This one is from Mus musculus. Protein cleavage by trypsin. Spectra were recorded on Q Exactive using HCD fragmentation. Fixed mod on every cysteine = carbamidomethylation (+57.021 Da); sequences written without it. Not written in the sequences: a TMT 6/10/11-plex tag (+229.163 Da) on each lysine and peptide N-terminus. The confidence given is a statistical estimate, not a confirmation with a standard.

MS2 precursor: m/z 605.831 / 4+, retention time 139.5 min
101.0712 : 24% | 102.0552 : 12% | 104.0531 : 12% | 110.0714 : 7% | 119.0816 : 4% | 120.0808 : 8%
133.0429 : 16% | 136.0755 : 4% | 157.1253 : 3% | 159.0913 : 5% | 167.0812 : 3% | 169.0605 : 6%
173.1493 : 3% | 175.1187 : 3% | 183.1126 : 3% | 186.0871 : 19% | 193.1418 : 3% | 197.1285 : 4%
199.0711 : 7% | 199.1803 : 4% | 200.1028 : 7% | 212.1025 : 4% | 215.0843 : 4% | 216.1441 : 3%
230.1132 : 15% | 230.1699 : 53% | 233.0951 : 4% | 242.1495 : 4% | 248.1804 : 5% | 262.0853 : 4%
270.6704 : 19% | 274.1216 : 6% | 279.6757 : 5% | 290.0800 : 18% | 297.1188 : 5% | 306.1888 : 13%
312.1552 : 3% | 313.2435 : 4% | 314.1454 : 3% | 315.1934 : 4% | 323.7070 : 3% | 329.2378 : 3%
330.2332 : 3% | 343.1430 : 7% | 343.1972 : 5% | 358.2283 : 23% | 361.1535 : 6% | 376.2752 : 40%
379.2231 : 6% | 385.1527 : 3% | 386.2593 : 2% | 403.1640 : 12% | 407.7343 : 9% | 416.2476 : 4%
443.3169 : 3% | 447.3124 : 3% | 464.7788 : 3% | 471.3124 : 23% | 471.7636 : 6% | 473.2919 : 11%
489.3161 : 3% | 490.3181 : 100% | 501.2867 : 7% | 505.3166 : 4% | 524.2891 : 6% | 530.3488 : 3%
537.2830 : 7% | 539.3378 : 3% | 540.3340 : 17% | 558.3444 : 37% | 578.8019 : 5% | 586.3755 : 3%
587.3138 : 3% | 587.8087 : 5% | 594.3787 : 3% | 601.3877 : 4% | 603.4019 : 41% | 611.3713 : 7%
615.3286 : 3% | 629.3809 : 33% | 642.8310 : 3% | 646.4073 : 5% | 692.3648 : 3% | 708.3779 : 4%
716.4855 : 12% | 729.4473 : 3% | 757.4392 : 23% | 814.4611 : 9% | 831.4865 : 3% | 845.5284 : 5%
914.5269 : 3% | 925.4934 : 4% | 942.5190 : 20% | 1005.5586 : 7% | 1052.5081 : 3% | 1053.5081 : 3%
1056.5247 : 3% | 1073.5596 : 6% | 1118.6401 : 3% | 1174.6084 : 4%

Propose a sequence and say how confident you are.
QLSAQGQMTQLCELINK (almost certain, 99%)

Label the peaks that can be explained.
ion	m/z
Q immonium	101.0712
E immonium	102.0552
M immonium	104.0531
C(cam) immonium	133.0429
QG internal	186.0871
AQ internal	200.1028
TQ-H2O internal	212.1025
MT-H2O internal	215.0843
TQ internal	230.1132
tag ion	230.1699
MT internal	233.0951
QL internal	242.1495
CE-CO internal	262.0853
LC internal	274.1216
CE internal	290.0800
QGQ internal	314.1454
a1	330.2332
QMT-H2O internal	343.1430
TQL internal	343.1972
b1	358.2283
QMT internal	361.1535
y1	376.2752
LCE-H2O internal	385.1527
LCE internal	403.1640
a2	443.3169
b2	471.3124
y2-NH3	473.2919
y2	490.3181
a3	530.3488
b3-H2O	540.3340
b3	558.3444
y3-NH3	586.3755
a4	601.3877
y3	603.4019
b4-H2O	611.3713
b4	629.3809
y4	716.4855
a5	729.4473
b5	757.4392
b6	814.4611
y5	845.5284
a7	914.5269
b7-NH3	925.4934
b7	942.5190
y6	1005.5586
b8-NH3	1056.5247
b8	1073.5596
y7	1118.6401
b9	1174.6084

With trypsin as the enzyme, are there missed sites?
Count: 0.